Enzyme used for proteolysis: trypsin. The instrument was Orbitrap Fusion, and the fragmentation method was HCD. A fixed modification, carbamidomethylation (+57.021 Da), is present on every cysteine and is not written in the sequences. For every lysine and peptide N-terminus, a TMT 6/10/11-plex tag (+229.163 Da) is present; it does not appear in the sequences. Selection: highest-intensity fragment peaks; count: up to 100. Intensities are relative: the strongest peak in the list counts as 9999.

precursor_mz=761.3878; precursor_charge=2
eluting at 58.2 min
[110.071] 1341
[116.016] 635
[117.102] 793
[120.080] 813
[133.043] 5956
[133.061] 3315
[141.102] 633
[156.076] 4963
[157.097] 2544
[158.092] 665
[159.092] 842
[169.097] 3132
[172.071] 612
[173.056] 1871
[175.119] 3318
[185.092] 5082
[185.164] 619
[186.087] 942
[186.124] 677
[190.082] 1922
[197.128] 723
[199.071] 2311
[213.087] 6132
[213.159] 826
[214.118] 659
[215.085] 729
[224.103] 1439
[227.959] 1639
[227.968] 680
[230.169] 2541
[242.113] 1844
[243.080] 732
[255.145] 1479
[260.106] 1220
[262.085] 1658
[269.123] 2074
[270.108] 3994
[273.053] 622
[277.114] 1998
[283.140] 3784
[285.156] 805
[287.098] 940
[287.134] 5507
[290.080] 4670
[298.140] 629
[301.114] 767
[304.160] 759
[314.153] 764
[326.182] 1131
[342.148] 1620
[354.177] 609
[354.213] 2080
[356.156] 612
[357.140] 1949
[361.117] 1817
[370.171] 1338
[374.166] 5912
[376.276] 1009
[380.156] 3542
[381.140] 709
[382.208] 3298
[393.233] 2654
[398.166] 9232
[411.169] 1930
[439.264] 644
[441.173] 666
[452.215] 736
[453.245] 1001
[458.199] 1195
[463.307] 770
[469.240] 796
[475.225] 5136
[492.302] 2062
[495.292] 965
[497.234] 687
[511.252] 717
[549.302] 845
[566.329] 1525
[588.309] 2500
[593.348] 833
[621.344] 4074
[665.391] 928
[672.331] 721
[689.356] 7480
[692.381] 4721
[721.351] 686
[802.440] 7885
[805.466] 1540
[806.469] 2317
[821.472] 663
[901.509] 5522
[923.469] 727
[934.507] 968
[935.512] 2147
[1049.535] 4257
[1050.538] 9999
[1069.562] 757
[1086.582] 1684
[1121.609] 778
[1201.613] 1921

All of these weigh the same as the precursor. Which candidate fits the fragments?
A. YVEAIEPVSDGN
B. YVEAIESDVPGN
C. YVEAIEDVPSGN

Option C. The b and y ions that match come to 8 for A, 9 for B and 11 for C.

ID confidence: near certain
Assignments: y1 133.061, y2-H2O 172.071, y2-NH3 173.056, y2 190.082, whole tag 230.169, y3 277.114, y4-H2O 356.156, y4-NH3 357.140, y4 374.166, b1 393.233, b2 492.302, a3 593.348, b3 621.344, b4 692.381, b5 805.466, b6 934.507, b7 1049.535